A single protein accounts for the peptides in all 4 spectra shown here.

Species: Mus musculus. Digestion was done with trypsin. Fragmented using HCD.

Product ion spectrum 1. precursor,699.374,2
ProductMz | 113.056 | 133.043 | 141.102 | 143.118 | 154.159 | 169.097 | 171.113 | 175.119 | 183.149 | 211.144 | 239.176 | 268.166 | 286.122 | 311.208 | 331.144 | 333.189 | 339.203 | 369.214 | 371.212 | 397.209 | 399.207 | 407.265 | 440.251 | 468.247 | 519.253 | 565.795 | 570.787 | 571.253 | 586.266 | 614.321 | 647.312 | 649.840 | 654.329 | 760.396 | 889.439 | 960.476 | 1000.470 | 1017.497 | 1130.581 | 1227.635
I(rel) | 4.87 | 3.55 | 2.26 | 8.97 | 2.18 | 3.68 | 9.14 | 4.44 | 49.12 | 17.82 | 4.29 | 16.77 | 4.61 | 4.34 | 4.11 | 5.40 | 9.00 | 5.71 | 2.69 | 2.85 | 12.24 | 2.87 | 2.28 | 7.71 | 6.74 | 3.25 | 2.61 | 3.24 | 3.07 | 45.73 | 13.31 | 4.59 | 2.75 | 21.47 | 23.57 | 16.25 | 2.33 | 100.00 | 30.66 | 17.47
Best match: VAPLGAELQE[Carbamidomethyl]SAR
Assignment confidence: strong, 90%
Annotation: 141.102 [internal AP-CO] | 143.118 [a2+] | 169.097 [internal AP] | 171.113 [b2+] | 175.119 [y1+] | 183.149 [internal PL-CO] | 211.144 [internal PL] | 268.166 [b3+] | 333.189 [y3+] | 339.203 [internal APLG] | 468.247 [internal PLGAE] | 519.253 [y4+] | 565.795 [y10++] | 614.321 [y11++] | 647.312 [y5+] | 649.840 [y12++] | 760.396 [y6+] | 889.439 [y7+] | 960.476 [y8+] | 1000.470 [y9-NH3+] | 1017.497 [y9+] | 1130.581 [y10+] | 1227.635 [y11+]

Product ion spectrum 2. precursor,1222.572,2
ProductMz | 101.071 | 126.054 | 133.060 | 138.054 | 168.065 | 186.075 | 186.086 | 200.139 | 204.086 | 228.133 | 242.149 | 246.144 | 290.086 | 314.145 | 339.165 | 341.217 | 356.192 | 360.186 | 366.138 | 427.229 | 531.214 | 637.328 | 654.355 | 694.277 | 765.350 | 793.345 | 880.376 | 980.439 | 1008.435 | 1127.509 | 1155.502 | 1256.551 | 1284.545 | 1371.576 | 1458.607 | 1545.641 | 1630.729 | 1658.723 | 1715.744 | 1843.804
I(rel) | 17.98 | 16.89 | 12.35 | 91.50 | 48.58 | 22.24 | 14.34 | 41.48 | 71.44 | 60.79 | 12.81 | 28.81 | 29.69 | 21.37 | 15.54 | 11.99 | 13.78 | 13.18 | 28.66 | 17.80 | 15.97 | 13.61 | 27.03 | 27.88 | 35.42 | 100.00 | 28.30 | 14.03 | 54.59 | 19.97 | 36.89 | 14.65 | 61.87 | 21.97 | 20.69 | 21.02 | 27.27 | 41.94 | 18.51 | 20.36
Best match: DSGRDYVSQFESSSLGQQLNLN
Assignment confidence: very strong, 99%
Annotation: 101.071 [immonium Q] | 133.060 [y1+] | 186.086 [internal GQ] | 228.133 [y2-H2O+] | 242.149 [internal QL] | 246.144 [y2+] | 314.145 [internal GQQ] | 341.217 [internal LNL] | 356.192 [internal QLN] | 360.186 [y3+] | 427.229 [internal LGQQ] | 531.214 [b5+] | 694.277 [b6+] | 765.350 [a7+] | 793.345 [b7+] | 880.376 [b8+] | 980.439 [a9+] | 1008.435 [b9+] | 1127.509 [a10+] | 1155.502 [b10+] | 1256.551 [a11+] | 1284.545 [b11+] | 1371.576 [b12+] | 1458.607 [b13+] | 1545.641 [b14+] | 1630.729 [a15+] | 1658.723 [b15+] | 1715.744 [b16+] | 1843.804 [b17+]

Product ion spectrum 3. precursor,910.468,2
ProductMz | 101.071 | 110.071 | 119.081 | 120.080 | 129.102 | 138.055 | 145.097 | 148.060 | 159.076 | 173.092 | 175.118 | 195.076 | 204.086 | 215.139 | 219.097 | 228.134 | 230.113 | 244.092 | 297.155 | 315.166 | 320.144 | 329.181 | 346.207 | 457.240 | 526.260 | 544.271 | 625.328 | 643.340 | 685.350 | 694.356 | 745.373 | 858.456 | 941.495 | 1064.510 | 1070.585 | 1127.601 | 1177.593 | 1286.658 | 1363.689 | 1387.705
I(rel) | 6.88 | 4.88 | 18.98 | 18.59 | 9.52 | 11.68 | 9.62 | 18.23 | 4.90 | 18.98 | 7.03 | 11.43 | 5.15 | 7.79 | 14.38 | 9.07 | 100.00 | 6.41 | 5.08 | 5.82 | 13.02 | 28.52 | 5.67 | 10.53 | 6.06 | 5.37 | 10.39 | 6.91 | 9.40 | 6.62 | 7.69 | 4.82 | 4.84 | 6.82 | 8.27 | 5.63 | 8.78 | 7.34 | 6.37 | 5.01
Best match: TQVQSVIDKASETLTAQ[Deamidated]
Assignment confidence: very strong, 99%
Annotation: 101.071 [immonium Q] | 145.097 [internal TA-CO] | 148.060 [y1+] | 159.076 [internal AS] | 173.092 [internal TA] | 215.139 [internal TL] | 219.097 [y2+] | 228.134 [internal QV] | 230.113 [b2+] | 297.155 [internal VQS-H2O] | 315.166 [internal VQS] | 320.144 [y3+] | 329.181 [b3+] | 457.240 [b4+] | 526.260 [b5-H2O+] | 544.271 [b5+] | 625.328 [b6-H2O+] | 643.340 [b6+] | 685.350 [b13-H2O++] | 694.356 [b13++] | 1064.510 [y10+] | 1070.585 [b10+] | 1177.593 [y11+] | 1286.658 [b12+] | 1363.689 [y13+] | 1387.705 [b13+]

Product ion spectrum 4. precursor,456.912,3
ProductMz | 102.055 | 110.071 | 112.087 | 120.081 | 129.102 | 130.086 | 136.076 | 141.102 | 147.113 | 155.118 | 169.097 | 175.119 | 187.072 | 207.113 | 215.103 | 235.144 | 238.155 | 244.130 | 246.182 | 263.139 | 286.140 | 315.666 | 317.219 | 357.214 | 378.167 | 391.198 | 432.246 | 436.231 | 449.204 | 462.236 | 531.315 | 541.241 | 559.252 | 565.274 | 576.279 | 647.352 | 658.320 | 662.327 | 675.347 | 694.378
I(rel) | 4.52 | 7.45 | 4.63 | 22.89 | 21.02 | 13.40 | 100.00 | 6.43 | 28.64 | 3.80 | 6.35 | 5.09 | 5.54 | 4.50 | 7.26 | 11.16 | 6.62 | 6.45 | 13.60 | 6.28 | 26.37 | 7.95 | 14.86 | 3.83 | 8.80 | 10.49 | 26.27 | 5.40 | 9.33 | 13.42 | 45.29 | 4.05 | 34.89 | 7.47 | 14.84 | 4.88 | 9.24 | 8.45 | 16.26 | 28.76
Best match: KDFANVYVDAVK
Assignment confidence: very strong, 99%
Annotation: 120.081 [immonium F] | 129.102 [y1-H2O+] | 130.086 [y1-NH3+] | 136.076 [immonium Y] | 147.113 [y1+] | 187.072 [internal DA] | 215.103 [internal VD] | 235.144 [internal VY-CO] | 244.130 [b2+] | 246.182 [y2+] | 263.139 [internal VY] | 286.140 [internal VDA] | 317.219 [y3+] | 378.167 [internal YVD] | 391.198 [b3+] | 432.246 [y4+] | 449.204 [internal YVDA] | 462.236 [b4+] | 531.315 [y5+] | 559.252 [b5-NH3+] | 576.279 [b5+] | 647.352 [a6+] | 658.320 [b6-NH3+] | 675.347 [b6+] | 694.378 [y6+]

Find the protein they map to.
Apolipoprotein A-I (Apoa1, Q00623).

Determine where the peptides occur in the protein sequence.
KDFANVYVDAVK (35-46), DSGRDYVSQFESSSLGQQLNLN (47-68), VAPLGAELQESAR (142-154), TQVQSVIDKASETLTAQ (248-264).

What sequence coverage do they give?
In residues: 64 of 264, or 24%.